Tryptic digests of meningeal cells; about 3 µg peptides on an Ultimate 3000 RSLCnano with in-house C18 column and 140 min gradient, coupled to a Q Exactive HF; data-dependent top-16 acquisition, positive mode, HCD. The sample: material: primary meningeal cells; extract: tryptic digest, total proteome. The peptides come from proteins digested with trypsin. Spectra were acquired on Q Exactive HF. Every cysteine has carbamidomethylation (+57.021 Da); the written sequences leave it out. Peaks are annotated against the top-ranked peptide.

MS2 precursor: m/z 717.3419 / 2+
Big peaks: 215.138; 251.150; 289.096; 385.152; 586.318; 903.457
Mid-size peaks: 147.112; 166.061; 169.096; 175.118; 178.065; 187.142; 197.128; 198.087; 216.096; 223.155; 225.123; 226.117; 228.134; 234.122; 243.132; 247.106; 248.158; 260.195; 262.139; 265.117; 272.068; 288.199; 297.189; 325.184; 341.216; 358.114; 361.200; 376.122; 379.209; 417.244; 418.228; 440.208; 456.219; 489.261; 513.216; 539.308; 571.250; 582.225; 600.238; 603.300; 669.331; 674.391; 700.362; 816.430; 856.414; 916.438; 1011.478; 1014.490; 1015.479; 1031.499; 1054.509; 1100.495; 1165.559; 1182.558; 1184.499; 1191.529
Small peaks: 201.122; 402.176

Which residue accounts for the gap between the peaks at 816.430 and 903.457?
Observed 87.027, residue mass 87.032, matched to serine (S).

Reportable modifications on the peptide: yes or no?
No.

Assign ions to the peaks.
{"147.112": "y1", "262.139": "y2", "418.228": "y4", "489.261": "y5", "586.318": "y6", "816.430": "y8", "903.457": "y9", "1031.499": "y10", "1191.529": "y11", "243.132": "b2", "1014.490": "y10-NH3", "225.123": "b2-H2O", "385.152": "b3-H2O", "513.216": "b4-H2O", "600.238": "b5-H2O", "215.138": "a2", "169.096": "internal-PA", "198.087": "internal-QS-H2O", "216.096": "internal-QS", "226.117": "internal-PAG", "228.134": "internal-AGV", "289.096": "internal-CQ", "325.184": "internal-PAGV", "402.176": "internal-LCQ"}

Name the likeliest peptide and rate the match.
ELCQSVMPAGVDK
Certainty: 0.99

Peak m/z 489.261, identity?
At m/z 489.261: y5, corresponding to the last 5 residues (AGVDK), charge 1+.

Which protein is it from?
Nuclear pore complex protein Nup205 (NUP205, Q92621), residues 1853 to 1865.

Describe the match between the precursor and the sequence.
Calculation gives m/z 717.3418, hence an error of +0.1 ppm.